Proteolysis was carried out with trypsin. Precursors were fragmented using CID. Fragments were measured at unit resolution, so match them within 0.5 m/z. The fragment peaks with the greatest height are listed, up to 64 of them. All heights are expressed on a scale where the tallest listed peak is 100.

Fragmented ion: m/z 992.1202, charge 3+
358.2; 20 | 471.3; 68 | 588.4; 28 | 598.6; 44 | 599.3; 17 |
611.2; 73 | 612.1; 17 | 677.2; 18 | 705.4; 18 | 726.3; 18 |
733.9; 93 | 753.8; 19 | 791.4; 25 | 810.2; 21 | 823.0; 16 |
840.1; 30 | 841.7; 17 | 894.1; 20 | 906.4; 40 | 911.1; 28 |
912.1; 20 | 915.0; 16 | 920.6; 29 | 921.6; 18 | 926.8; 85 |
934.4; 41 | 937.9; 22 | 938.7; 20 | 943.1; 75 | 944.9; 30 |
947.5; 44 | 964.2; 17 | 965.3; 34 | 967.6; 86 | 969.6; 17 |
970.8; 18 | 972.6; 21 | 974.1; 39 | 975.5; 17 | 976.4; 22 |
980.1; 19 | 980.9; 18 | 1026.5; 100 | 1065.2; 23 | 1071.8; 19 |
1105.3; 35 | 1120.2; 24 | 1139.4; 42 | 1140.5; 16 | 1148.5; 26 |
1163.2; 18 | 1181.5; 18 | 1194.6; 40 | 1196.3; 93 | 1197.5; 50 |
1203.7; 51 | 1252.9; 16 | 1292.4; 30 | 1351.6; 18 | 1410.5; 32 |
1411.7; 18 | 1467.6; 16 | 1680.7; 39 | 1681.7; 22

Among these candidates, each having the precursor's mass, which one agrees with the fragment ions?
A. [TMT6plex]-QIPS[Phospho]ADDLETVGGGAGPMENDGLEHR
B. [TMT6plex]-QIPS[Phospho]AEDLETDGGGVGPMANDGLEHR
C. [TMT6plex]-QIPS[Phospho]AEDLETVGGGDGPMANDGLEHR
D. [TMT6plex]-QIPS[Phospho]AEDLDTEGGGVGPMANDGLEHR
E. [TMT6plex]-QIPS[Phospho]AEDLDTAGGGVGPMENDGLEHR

It is B, [TMT6plex]-QIPS[Phospho]AEDLETDGGGVGPMANDGLEHR. The number of matched b and y ions is 12 for A, 20 for B, 17 for C, 17 for D and 18 for E.

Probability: 98%
Assignments:
358.2	b1
471.3	b2
598.6	y11++ or y18-H2O+++
611.2	y5
612.1	y5 isotope
677.2	y13++
705.4	y14++
726.3	y6
733.9	y15++
791.4	y16++ or b14-H3PO4++
840.1	y7 or b14++
841.7	y17++
906.4	y18++
911.1	y8
912.1	y8 isotope
1120.2	y22++
1139.4	y10
1140.5	y10 isotope
1163.2	b8
1196.3	y11
1203.7	y23++
1252.9	y24++
1292.4	b9
1351.6	b25-H3PO4++
1410.5	b11-H3PO4
1467.6	b12-H3PO4
1680.7	b15-H3PO4
1681.7	b15-H3PO4 isotope